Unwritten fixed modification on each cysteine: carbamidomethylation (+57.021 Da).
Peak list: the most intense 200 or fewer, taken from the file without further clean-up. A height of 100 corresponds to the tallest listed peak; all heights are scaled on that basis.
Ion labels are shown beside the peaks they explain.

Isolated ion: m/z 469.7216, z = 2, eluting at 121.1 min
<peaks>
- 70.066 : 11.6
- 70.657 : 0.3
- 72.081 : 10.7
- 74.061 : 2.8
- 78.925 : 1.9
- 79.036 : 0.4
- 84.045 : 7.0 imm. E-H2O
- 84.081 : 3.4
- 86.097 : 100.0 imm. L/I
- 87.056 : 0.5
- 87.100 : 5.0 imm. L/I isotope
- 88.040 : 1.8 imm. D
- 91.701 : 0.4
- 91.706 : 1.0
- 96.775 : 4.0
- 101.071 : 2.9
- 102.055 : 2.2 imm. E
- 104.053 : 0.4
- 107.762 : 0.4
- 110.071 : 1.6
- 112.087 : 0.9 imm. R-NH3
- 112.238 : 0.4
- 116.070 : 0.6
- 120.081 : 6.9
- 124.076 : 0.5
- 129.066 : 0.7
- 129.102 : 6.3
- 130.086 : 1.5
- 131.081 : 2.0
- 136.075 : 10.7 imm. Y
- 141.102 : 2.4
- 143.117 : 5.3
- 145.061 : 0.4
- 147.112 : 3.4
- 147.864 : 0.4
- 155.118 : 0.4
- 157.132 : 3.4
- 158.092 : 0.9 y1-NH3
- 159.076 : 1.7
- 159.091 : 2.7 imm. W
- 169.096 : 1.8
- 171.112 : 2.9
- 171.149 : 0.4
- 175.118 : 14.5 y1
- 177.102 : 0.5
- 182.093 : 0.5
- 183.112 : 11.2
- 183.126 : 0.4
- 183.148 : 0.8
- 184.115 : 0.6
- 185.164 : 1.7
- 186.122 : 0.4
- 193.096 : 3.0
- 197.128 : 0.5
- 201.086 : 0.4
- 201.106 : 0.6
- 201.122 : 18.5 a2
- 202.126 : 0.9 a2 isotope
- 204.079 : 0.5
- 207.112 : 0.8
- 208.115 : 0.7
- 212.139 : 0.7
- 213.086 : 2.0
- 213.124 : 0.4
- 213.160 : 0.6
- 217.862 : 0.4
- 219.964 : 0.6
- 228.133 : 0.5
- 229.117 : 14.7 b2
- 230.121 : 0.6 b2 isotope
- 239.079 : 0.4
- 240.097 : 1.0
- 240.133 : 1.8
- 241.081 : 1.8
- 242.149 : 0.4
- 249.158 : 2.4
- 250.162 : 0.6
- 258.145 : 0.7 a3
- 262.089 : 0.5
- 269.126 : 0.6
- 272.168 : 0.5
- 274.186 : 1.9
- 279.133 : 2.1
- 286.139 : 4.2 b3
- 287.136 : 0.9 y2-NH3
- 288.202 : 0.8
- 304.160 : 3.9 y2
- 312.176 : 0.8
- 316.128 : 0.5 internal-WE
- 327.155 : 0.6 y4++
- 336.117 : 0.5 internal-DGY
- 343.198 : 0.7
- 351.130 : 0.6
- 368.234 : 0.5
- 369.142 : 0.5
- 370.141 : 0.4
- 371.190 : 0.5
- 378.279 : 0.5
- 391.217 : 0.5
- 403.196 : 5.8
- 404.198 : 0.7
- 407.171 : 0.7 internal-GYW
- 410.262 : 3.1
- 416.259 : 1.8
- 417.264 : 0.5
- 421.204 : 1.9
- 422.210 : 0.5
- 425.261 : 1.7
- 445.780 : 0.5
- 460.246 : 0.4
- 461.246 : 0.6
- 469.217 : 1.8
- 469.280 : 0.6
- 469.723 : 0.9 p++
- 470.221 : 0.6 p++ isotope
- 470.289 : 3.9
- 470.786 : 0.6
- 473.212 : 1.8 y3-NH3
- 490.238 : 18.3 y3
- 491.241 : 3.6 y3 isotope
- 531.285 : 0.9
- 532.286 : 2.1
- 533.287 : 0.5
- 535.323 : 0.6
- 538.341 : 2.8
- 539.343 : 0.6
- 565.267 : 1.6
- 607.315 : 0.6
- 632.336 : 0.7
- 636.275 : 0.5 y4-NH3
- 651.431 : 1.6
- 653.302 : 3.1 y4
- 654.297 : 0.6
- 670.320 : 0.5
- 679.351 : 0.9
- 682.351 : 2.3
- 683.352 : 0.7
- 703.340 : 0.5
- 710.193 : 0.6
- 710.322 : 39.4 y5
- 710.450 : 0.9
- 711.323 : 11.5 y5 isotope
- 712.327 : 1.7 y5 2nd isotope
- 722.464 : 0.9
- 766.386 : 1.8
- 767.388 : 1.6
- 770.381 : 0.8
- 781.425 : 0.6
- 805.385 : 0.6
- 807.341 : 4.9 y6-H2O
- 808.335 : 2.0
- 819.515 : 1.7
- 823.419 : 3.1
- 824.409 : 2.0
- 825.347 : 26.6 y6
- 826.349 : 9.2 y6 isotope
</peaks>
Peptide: LDGYWER (prob. 0.50); IDGYWER (prob. 0.50)
Neutral mass: 937.429 Da

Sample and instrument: Experimental condition: organism: Synechococcus; treatment: cyanophage infection. The proteins underwent trypsin digestion. Instrument: Q Exactive; fragmentation: HCD.